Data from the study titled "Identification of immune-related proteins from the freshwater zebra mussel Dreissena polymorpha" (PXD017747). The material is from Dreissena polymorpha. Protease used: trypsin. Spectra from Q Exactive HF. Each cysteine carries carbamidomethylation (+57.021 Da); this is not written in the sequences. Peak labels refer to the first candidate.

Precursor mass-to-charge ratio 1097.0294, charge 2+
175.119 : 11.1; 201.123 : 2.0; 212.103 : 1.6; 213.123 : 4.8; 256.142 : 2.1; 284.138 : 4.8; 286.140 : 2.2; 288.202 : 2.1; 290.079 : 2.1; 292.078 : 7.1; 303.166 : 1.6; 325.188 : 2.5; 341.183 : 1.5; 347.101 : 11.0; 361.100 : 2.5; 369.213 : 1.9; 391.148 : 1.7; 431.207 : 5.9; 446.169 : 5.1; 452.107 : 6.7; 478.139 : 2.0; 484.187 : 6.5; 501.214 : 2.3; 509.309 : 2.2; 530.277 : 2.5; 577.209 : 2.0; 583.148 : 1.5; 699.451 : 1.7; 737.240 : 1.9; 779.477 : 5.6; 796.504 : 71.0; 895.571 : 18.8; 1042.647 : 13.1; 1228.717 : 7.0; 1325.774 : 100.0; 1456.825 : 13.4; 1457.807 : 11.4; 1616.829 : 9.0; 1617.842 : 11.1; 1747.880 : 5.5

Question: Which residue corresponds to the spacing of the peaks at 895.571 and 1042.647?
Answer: The gap equals 147.076 and corresponds to phenylalanine (F), which has a residue mass of 147.068.

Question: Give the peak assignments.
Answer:
m/z 175.12: y(1)
m/z 212.10: int. PGG
m/z 256.14: int. PW-CO
m/z 284.14: int. PW
m/z 286.14: b(3)
m/z 288.20: y(2)
m/z 290.08: int. EC
m/z 292.08: int. CM
m/z 325.19: int. PGGL
m/z 347.10: int. GEC
m/z 431.21: int. PWF
m/z 446.17: b(4)
m/z 452.11: int. CMC
m/z 478.14: int. GECM
m/z 509.31: int. PGGLLA
m/z 530.28: int. PWFV
m/z 577.21: b(5)
m/z 583.15: int. CMCM
m/z 699.45: y(7)
m/z 737.24: b(6)
m/z 779.48: y(8)-NH3
m/z 796.50: y(8)
m/z 895.57: y(9)
m/z 1042.65: y(10)
m/z 1228.72: y(11)
m/z 1325.77: y(12)
m/z 1456.83: y(13)
m/z 1616.83: y(14)
m/z 1617.84: y(14) isotope
m/z 1747.88: y(15)

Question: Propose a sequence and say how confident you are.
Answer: VGECMCMPWFVPGGLLALR
Assignment confidence: very high

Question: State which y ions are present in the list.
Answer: y1, y2, y7, y8, y9, y10, y11, y12, y13, y14 and y15.